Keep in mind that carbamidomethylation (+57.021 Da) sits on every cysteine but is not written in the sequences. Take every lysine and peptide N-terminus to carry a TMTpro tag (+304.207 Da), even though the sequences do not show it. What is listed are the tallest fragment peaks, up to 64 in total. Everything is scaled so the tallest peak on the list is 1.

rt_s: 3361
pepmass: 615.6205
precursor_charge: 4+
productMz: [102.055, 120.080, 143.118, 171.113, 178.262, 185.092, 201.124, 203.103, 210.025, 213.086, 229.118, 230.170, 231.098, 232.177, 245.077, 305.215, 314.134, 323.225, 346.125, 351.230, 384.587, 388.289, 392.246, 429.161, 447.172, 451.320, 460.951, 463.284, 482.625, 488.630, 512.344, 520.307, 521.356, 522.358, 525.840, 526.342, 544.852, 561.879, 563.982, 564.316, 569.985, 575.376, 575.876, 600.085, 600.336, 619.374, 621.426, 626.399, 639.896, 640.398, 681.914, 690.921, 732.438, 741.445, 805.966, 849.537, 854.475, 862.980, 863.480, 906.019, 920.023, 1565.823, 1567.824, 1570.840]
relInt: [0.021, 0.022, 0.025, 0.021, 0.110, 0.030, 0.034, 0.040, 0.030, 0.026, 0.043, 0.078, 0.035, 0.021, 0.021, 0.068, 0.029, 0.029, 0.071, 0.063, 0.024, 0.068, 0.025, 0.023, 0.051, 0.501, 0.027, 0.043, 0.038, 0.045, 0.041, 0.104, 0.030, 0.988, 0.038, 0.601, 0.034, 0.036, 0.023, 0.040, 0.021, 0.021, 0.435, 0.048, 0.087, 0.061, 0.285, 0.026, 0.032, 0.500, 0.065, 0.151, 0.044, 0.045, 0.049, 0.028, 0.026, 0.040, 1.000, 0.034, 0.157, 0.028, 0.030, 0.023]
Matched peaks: y1 = 451.320, y2 = 522.358, y3 = 621.426, y5 = 849.537, b1 = 392.246, b2 = 463.284, b3 = 520.307, b4 = 619.374, b5^2+ = 526.342, b6^2+ = 575.876, b7^2+ = 640.398, b8^2+ = 690.921, b9^2+ = 741.445, b10^2+ = 805.966, b11^2+ = 863.480, b12^2+ = 920.023, b8-18^2+ = 681.914, b9-18^2+ = 732.438, b11-18^2+ = 854.475, int(VA-28) = 143.118, int(VA) = 171.113, int(TT-18) = 185.092, int(VE-28) = 201.124, int(TT) = 203.103, int(ET-18) = 213.086, int(VE) = 229.118, int(ET) = 231.098, int(ED) = 245.077, int(TED) = 346.125, int(TTED) = 447.172, imm(E) = 102.055, whole tag = 305.215
Leading candidate: SAGVKVETTEDLVAK
Confidence in the match: 0.99
Mods: only the fixed ones | Elemental formula: C90[13C]21H190N20[15N]6O34 | Calculated monoisotopic mass: 2458.4464 Da | Precursor mass error: +2.6 ppm | Explained intensity: 82% | Backbone bonds with an ion: 14 of 14 | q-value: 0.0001 | Protein: Electron transfer flavoprotein subunit beta (Etfb, Q9DCW4) | Residues: 234-248 | Precursor neutral mass: 2458.453 Da

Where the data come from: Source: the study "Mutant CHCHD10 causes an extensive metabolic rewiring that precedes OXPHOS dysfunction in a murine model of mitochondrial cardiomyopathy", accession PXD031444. The sample analysed here came from Mus musculus. Sample details: material: heart. The digesting enzyme was trypsin. Setup: Orbitrap Fusion Lumos, HCD.